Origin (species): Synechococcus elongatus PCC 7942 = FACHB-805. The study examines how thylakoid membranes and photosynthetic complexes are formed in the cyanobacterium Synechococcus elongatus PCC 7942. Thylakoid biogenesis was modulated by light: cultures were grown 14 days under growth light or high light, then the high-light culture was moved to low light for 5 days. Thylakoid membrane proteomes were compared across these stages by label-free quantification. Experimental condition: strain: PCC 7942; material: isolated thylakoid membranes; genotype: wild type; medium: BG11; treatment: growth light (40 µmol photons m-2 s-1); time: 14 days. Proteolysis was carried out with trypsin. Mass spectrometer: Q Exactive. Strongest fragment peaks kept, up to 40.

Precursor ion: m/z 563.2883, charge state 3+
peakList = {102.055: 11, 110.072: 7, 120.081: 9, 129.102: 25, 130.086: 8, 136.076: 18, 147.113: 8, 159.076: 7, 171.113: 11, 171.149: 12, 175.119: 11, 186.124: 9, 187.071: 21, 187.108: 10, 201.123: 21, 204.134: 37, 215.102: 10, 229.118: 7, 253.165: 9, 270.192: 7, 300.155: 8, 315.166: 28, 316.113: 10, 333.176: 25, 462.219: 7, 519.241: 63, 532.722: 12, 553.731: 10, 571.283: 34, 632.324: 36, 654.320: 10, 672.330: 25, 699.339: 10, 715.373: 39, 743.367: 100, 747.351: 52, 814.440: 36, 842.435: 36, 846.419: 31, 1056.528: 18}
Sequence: LREGDTAVVDIGEEGK [99%]
Mods: none | Calculated monoisotopic mass: 1686.8424 Da | Neutral mass: 1686.843 Da | Order not shown by the fragments: L1-R2, E3-D5
Fragment assignments: 147.113 [y1], 204.134 [y2], 333.176 [y3], 462.219 [y4], 519.241 [y5], 632.324 [y6], 747.351 [y7], 846.419 [y8], 270.192 [b2], 571.283 [b5], 672.330 [b6], 743.367 [b7], 842.435 [b8], 1056.528 [b10], 129.102 [y1-H2O], 130.086 [y1-NH3], 186.124 [y2-H2O], 187.108 [y2-NH3], 315.166 [y3-H2O], 253.165 [b2-NH3], 654.320 [b6-H2O], 715.373 [a7], 814.440 [a8], 159.076 [internal EG-CO], 171.113 [internal AV], 187.071 [internal EG], 201.123 [internal DI-CO], 215.102 [internal VD], 229.118 [internal DI], 300.155 [internal IGE], 316.113 [internal GEE], 102.055 [Imm-E]